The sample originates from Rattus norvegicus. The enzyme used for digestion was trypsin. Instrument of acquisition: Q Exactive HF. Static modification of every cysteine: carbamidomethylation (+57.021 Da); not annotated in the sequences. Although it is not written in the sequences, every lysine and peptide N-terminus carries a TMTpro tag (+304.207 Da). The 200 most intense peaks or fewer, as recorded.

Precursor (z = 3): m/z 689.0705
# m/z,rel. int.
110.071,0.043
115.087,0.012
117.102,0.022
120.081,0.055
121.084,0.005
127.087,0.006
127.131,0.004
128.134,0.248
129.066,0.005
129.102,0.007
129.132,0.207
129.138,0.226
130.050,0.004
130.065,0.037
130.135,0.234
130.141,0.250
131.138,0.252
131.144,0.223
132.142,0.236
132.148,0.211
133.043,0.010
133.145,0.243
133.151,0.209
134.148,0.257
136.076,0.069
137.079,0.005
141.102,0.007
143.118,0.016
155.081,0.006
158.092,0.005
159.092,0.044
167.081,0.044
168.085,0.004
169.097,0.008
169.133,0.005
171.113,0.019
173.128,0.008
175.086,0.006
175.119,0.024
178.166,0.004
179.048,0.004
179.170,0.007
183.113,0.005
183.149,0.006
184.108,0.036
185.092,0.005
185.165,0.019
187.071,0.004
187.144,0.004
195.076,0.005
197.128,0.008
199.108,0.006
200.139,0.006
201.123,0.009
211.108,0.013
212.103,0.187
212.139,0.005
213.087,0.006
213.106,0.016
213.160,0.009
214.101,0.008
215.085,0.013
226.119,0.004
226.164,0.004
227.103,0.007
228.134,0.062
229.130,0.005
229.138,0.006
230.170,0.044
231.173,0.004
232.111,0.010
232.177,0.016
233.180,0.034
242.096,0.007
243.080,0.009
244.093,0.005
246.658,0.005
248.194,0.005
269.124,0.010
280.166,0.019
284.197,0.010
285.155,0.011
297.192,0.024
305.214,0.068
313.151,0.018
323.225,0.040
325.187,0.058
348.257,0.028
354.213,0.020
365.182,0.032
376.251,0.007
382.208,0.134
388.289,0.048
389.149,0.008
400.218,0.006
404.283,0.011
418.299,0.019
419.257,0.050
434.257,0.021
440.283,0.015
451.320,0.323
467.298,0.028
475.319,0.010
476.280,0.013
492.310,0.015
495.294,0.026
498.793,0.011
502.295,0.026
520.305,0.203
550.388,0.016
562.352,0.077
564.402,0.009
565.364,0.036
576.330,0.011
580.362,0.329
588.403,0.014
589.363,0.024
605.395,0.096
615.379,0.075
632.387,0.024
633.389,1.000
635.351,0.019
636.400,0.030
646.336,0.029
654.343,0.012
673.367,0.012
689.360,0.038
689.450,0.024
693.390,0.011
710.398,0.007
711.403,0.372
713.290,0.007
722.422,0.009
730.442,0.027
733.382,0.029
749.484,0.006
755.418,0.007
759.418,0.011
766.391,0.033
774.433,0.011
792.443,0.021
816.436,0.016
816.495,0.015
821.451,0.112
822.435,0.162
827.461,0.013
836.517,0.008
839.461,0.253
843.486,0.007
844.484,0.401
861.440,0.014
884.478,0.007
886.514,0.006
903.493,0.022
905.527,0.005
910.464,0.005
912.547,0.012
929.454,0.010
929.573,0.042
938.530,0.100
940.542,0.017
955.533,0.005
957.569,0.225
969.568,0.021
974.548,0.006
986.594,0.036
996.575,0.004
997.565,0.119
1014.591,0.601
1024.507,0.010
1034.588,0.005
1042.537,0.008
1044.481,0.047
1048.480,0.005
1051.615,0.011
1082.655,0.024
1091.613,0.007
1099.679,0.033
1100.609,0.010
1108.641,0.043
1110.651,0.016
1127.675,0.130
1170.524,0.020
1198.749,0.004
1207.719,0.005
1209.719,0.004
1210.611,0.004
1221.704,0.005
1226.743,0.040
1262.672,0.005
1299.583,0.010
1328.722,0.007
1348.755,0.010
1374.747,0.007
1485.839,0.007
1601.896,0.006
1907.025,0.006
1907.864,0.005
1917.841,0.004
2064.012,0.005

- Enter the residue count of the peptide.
  Length: 13 residues.

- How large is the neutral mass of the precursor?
  Multiplying (m/z − 1.00728) by 3 gives a neutral mass of 2064.190 Da.

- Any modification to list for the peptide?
  The answer is no.

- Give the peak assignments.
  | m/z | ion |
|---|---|
| 127.131 | reporter ion |
| 128.134 | reporter ion |
| 129.132 | reporter ion |
| 129.138 | reporter ion |
| 130.135 | reporter ion |
| 130.141 | reporter ion |
| 131.138 | reporter ion |
| 131.144 | reporter ion |
| 132.142 | reporter ion |
| 132.148 | reporter ion |
| 133.145 | reporter ion |
| 133.151 | reporter ion |
| 134.148 | reporter ion |
| 143.118 | internal LG-CO |
| 171.113 | internal LG |
| 184.108 | internal PN-CO |
| 185.165 | internal LV-CO |
| 200.139 | internal NL-CO |
| 212.103 | internal PN |
| 213.106 | internal PN isotope |
| 213.160 | internal LV |
| 226.164 | y1 2+ |
| 228.134 | internal NL |
| 229.138 | internal NL isotope |
| 284.197 | internal LGL |
| 285.155 | internal NLG |
| 305.214 | cleaved tag |
| 325.187 | internal LPN |
| 382.208 | internal PNLG |
| 389.149 | internal QME |
| 419.257 | b1 |
| 451.320 | y1 |
| 492.310 | a2 |
| 495.294 | internal PNLGL |
| 502.295 | b2-H2O |
| 520.305 | b2 |
| 562.352 | y2-H2O |
| 580.362 | y2 |
| 605.395 | a3 |
| 615.379 | b3-H2O |
| 633.389 | b3 |
| 693.390 | y3-H2O |
| 711.403 | y3 |
| 730.442 | b4 |
| 816.495 | a5 |
| 821.451 | y4-H2O |
| 822.435 | y4-NH3 |
| 827.461 | b5-NH3 |
| 839.461 | y4 |
| 844.484 | b5 |
| 929.573 | a6 |
| 938.530 | y5 |
| 940.542 | b6-NH3 |
| 957.569 | b6 |
| 986.594 | a7 |
| 996.575 | b7-H2O |
| 997.565 | b7-NH3 |
| 1014.591 | b7 |
| 1034.588 | y6-NH3 |
| 1051.615 | y6 |
| 1091.613 | y7-NH3 |
| 1099.679 | a8 |
| 1108.641 | y7 |
| 1110.651 | b8-NH3 |
| 1127.675 | b8 |
| 1198.749 | a9 |
| 1209.719 | b9-NH3 |
| 1226.743 | b9 |
| 1485.839 | b11 |

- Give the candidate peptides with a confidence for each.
  NTLPNLGLVQMEK, probability 99%

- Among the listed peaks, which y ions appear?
  y1, y2, y3, y4, y5, y6 and y7.